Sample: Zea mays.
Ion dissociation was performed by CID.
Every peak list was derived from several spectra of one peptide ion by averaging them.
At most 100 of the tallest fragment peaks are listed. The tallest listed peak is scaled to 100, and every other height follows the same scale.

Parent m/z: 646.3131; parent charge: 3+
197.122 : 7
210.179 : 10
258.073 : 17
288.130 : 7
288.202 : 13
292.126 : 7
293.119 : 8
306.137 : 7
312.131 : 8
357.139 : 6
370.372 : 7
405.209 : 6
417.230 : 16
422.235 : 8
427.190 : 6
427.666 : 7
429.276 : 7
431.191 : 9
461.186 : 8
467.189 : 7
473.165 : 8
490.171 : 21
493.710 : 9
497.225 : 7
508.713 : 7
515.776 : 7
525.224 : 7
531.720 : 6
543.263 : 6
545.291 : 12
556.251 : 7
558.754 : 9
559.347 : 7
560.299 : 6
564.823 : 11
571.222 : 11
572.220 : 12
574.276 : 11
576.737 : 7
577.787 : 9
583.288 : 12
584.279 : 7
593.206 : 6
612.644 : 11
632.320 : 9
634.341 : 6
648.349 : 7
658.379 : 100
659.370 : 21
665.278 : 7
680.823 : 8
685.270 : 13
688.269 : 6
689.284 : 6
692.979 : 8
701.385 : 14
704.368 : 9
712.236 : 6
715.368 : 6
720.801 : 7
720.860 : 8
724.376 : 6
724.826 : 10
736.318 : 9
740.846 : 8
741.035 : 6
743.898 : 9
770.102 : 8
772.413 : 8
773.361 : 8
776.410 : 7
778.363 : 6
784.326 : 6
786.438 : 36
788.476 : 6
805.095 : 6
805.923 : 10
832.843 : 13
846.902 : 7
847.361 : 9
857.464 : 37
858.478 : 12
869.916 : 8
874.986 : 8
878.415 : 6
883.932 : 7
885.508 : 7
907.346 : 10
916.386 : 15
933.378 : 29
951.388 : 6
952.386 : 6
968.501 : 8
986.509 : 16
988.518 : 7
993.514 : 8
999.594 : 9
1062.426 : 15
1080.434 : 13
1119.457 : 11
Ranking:
#1 SGTEDVGGFTEAQLQELR (fairly high, 90%)
PTMs: none
Elemental formula: C81H129N23O32
Calculated mass: 1935.9174 Da
Order taken from the database: S1-D5, V6-T10, L17-R18
Assignments: 658.38 is y5, 857.46 is y7, 786.44 is y6, 933.38 is b10-H2O, 490.17 is b5, 986.51 is y8, 417.23 is y3, 1062.43 is b11-H2O, 288.20 is y2, 1080.43 is b11, 685.27 is b8-H2O, 858.48 is y7 13C, 545.29 is y4, 571.22 is b6-H2O, 968.50 is y8-H2O, 773.36 is y14-NH3²⁺, 306.14 is internal-GFT, 288.13 is internal-GFT-H2O, 952.39 is b10 13C, 357.14 is b4-H2O, 715.37 is y13-H2O²⁺, 724.38 is y13²⁺, 951.39 is b10